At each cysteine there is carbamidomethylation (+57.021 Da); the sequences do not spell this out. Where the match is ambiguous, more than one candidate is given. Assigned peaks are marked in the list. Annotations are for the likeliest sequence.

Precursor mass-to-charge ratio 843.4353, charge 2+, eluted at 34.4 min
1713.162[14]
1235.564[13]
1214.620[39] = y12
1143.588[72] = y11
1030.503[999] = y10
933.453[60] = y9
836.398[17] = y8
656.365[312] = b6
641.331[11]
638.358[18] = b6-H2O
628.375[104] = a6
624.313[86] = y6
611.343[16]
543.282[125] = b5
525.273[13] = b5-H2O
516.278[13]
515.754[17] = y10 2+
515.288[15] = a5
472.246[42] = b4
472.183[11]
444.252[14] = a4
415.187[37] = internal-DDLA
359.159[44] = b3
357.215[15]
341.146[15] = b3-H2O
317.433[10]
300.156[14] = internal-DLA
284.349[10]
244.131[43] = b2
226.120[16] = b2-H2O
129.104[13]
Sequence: KDDLAIPPPDYGAASR - 0.99
Modified residues: none
Molecular formula: C74H116N20O25
Matched intensity: 94%
Backbone bonds with an ion: 8 of 15
Source protein: BAR/IMD domain-containing adapter protein 2 (BAIAP2, Q9UQB8)
Protein's organism: Homo sapiens
Order not shown by the fragments: K1-D2, P9-D10, Y11-R16

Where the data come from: The sample analysed here came from Homo sapiens. The data were collected using HCD fragmentation.